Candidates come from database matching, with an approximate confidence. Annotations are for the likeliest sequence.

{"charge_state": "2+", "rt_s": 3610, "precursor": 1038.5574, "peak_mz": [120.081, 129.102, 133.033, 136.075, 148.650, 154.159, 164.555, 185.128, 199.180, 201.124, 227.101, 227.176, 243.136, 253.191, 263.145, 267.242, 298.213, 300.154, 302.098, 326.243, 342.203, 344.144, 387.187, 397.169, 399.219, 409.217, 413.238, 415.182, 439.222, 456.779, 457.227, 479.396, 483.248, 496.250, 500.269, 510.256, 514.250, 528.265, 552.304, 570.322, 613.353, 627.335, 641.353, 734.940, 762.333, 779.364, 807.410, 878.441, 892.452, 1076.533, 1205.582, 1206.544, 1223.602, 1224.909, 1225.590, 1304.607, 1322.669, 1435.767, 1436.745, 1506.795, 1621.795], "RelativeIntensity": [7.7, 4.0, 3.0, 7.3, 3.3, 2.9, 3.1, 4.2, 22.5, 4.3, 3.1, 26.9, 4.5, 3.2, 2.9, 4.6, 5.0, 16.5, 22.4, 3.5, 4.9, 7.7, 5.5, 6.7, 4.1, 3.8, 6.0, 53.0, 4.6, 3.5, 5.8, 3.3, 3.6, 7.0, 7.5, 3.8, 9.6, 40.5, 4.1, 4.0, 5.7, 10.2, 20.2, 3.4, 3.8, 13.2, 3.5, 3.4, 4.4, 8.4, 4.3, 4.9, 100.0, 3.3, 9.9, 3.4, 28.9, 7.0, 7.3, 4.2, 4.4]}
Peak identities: Imm-F at 120.081, AI internal at 185.128, a2 at 199.180, PE internal at 227.101, b2 at 227.176, DAI internal at 300.154, DDA internal at 302.098, LID internal at 342.203, IDD internal at 344.144, y3 at 409.217, IDDA internal at 415.182, LIDD internal at 457.227, y4 at 496.250, b5-H2O at 552.304, b5 at 570.322, a6 at 613.353, b6 at 641.353, y7-NH3 at 762.333, y7 at 779.364, y8 at 892.452, y11-H2O at 1205.582, y11 at 1223.602, y12 at 1322.669, y13 at 1435.767, y14 at 1506.795, y15 at 1621.795
Best candidate: ILIDDAIVPSFLGPESSRF
Assignment confidence: 99%
PTMs: none
Explained intensity: 65%
Measured neutral mass: 2075.100 Da
Termini: one end was not made by the enzyme
Stretches of unproven order: I3-D4, P9-F11, G13-E15, S17-F19

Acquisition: Enzyme used for proteolysis: trypsin. Recorded on Q Exactive HF.